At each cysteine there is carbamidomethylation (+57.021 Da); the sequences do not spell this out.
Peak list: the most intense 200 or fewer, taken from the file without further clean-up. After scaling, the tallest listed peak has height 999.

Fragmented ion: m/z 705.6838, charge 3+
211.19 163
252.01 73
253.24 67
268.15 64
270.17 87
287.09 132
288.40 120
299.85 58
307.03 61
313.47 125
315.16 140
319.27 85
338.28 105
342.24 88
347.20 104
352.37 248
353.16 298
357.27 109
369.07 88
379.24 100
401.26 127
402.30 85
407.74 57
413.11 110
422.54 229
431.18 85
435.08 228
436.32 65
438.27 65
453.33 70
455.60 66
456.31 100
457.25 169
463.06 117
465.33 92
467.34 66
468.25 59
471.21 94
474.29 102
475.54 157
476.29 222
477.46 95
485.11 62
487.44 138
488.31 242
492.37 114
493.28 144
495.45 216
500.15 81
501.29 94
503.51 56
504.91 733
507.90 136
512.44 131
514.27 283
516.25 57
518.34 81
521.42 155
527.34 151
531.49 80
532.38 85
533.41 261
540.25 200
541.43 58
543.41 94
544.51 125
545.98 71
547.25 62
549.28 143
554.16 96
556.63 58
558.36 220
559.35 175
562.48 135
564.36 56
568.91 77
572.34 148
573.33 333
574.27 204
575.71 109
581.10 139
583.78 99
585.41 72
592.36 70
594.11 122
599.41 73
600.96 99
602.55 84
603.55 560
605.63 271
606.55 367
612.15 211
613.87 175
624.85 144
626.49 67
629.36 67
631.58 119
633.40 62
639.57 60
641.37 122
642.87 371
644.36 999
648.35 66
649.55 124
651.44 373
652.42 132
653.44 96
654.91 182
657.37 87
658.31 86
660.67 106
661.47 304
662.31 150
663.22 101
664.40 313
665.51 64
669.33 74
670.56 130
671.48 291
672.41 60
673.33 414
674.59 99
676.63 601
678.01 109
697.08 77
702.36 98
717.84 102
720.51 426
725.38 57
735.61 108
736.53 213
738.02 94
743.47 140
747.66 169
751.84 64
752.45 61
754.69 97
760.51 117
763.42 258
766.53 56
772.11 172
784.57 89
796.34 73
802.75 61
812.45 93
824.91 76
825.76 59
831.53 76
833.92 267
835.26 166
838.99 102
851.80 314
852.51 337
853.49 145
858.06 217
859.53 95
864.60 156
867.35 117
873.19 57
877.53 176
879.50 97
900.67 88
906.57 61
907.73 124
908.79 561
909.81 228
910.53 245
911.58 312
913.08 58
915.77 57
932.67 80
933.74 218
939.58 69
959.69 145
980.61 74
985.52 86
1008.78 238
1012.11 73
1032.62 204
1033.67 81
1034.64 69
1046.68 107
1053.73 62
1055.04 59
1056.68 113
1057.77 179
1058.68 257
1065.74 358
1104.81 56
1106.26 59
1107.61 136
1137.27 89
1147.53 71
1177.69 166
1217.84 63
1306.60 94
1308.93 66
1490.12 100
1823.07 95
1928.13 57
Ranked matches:
1. ALTDFGASTSVGPPAVAPDGER | 0.99
Molecular formula: C91H143N25O33 | Calculated mass: 2114.0280 Da | Cleavages seen: 14 of 21 | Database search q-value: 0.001 | Order taken from the database: A1-T3, G6-A7, S10-V11, D19-R22
Ion assignments:
401.26 → b4
476.29 → y4
477.46 → y4 isotope
504.91 → y10^2+
533.41 → y11^2+
573.33 → y5
644.36 → y6
651.44 → b14^2+
676.63 → b7 or y14^2+
720.51 → y15^2+
725.38 → y7-H2O
736.53 → b16^2+
743.47 → y7
763.42 → b8
772.11 → b17^2+
784.57 → y17^2+
858.06 → y18^2+
864.60 → b9
911.58 → y9
915.77 → y19^2+
1008.78 → y10
1065.74 → y11
1107.61 → b12

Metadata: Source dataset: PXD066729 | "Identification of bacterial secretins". Conditions of this sample: organism: Microcoleus autumnalis (Phormidium autumnale); material: cell envelope. Proteolysis: trypsin. Data were collected with CID fragmentation on LTQ Orbitrap Elite. Fragment masses are of low resolution, good to about 0.5 m/z.